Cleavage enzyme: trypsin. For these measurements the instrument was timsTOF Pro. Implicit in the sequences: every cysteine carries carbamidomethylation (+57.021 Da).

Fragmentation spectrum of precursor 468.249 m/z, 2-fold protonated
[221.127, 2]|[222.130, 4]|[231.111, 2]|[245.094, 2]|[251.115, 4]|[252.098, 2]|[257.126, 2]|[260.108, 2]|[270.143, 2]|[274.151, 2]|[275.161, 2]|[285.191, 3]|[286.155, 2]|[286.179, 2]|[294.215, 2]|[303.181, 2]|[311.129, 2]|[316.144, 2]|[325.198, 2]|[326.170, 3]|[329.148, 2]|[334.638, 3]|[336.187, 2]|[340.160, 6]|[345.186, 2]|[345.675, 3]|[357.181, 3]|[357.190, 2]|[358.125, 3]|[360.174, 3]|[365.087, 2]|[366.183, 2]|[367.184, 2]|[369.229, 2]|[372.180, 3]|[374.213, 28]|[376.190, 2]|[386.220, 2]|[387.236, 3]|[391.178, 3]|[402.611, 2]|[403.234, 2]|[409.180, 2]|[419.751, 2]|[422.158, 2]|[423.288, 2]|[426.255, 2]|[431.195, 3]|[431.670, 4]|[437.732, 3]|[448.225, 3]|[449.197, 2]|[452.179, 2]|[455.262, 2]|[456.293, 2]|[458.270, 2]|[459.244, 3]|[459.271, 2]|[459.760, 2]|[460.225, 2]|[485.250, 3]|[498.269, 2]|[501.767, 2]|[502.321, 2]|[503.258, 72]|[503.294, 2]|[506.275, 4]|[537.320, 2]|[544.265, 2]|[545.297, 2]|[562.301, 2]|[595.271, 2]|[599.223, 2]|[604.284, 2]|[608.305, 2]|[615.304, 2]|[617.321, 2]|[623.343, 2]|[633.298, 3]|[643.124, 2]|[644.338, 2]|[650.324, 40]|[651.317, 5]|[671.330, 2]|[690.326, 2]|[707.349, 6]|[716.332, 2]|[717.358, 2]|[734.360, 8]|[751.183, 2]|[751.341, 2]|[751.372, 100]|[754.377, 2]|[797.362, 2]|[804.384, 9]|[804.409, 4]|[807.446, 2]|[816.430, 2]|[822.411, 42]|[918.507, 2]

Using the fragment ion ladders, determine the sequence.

Precursor m/z 468.249 at 2+ works out to 934.483 Da neutral mass.

Reading the y ions from the C-terminus, with water plus a proton (19.018) as the start:
y2 303.181: +284.163 = a gap that may be Q + R (this step gives no order)
y3 374.213: +71.032 = A
y4 503.258: +129.045 = E
y5 650.324: +147.066 = F
y6 751.372: +101.048 = T
y7 822.411: +71.039 = A
How far from the last y ion to MH+? 113.08 = L/I

These singly charged ions give only part of the sequence: LATFEA[284.163 Da]. Each L may be isoleucine.

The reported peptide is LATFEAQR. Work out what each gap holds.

284.163: QR, 284.160 by calculation
The whole peptide comes to 934.487 Da, against 934.483 measured.

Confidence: 0.99
Fragment ions: 286.155 is y2-NH3 | 286.179 is b3 | 303.181 is y2 | 329.148 is int(EAQ) | 357.190 is y3-NH3 | 367.184 is y6-H2O++ | 374.213 is y3 | 376.190 is y6++ | 459.244 is precursor-H2O++ | 485.250 is y4-H2O | 503.258 is y4 | 633.298 is y5-NH3 | 650.324 is y5 | 751.372 is y6 | 804.409 is y7-H2O | 822.411 is y7